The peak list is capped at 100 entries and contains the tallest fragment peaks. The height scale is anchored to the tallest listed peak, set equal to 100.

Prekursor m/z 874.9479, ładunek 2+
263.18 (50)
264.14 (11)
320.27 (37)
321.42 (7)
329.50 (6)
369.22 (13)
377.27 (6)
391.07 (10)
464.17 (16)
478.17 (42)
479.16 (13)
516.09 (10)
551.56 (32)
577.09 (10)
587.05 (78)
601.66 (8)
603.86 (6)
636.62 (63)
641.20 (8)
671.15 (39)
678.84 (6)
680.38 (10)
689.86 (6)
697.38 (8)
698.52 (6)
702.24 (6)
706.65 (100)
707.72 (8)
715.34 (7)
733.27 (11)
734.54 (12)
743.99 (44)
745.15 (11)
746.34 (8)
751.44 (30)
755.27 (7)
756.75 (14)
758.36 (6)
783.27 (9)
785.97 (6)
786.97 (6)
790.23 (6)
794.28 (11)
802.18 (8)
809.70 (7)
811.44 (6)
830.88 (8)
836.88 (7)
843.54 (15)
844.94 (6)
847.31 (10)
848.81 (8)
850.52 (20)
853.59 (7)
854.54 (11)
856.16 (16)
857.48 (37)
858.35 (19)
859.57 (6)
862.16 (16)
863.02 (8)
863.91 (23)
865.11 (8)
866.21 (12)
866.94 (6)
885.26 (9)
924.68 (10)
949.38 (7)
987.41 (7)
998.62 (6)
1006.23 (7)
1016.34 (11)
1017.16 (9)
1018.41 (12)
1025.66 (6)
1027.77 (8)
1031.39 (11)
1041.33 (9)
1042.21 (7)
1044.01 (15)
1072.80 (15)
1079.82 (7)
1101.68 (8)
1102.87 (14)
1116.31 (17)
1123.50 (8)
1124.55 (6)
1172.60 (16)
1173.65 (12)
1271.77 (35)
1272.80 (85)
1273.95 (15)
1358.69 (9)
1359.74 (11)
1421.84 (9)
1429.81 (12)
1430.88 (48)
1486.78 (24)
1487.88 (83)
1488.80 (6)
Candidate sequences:
* [+229.1629]-VC[+57.0215]PFPAEAAVSAGPF: 90%
Precursor error: +0.4 ppm; Protein match: DUF1349 domain-containing protein (PAPYR_1843, A0ABQ8URG3); Protein positions: 165-179; Neutral mass: 1747.881 Da; Specificity: one end was not made by the enzyme; Order not shown by the fragments: V1-A8, P14-F15
Marked peaks: 263.18 = y2, 320.27 = y3, 478.17 = y5, 1101.68 = b8, 1172.60 = b9, 1271.77 = b10, 1358.69 = b11, 1429.81 = b12, 1486.78 = b13, 998.62 = y11-18, 715.34 = b4-18, 866.21 = precursor-18^2+, 479.16 = y5 iso1, 1173.65 = b9 iso1

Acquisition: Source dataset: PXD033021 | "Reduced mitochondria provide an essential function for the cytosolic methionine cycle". Source organism: Paratrimastix pyriformis. Digested with trypsin. Run on Orbitrap Fusion, fragmented with CID. Low-resolution MS/MS; allow 0.5 m/z on fragment masses.